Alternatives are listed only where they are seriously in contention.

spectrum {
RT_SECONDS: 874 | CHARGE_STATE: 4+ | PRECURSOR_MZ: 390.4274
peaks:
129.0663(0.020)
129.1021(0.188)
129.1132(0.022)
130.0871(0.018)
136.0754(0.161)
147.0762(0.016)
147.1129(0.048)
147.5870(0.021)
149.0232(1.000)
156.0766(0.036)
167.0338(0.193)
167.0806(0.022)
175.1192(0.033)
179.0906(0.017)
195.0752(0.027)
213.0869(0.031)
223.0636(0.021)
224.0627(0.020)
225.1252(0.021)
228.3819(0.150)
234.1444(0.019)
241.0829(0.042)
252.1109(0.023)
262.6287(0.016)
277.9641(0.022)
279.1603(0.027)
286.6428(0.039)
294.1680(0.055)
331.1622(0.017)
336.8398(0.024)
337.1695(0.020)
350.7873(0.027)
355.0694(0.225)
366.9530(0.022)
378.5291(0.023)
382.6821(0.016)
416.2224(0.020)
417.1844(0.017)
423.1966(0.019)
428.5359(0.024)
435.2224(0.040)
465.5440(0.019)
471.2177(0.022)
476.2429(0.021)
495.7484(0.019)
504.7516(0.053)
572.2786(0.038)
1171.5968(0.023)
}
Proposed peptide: EEEYGKNHHNSSK [secure, 99%]
Modifications: none | Calculated monoisotopic mass: 1557.6808 Da | Precursor mass error: -0.2 ppm | Explained intensity: 24% | Backbone bonds with an ion: 6 of 12 | Measured neutral mass: 1557.680 Da | Residues whose order the peaks leave open: E1-Y4, K6-H8, N10-S11
Fragment matches: 129.1021 -> y1-H2O | 130.0871 -> y1-NH3 | 136.0754 -> Imm-Y | 147.1129 -> y1 | 234.1444 -> y2 | 241.0829 -> b2-H2O | 286.6428 -> y5++ | 336.8398 -> y9+++ | 435.2224 -> y4 | 476.2429 -> y8++ | 495.7484 -> y9-H2O++ | 504.7516 -> y9++ | 572.2786 -> y5

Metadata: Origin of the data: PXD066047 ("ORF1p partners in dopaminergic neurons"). Organisms in this study: Homo sapiens and Mus musculus. Experimental condition: material: differentiated dopaminergic neurons. Digest: trypsin. Run on Orbitrap Exploris 480, fragmented with HCD.